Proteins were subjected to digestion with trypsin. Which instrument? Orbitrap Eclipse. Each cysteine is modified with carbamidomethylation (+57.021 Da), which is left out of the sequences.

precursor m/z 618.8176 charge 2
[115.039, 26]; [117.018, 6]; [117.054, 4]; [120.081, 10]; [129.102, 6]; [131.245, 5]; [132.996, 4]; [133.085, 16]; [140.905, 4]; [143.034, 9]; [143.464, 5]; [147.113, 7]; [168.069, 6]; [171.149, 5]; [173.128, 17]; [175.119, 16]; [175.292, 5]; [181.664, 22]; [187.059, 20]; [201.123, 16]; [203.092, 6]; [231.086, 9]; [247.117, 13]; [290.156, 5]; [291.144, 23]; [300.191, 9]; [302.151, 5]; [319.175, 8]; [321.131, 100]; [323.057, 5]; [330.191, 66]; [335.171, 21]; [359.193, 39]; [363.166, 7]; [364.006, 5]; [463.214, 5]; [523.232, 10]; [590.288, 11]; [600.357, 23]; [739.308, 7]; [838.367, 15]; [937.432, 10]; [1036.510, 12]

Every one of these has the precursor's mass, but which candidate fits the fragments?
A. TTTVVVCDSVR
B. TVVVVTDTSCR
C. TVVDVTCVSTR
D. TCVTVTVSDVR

The answer is B. Compare the matched b and y ions: 1 for A, 8 for B, 5 for C and 1 for D.

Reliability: 99%
Fragment assignments: 173.128: a2, 175.119: y1, 201.123: b2, 300.191: b3, 523.232: y4, 739.308: y6, 838.367: y7, 937.432: y8, 1036.510: y9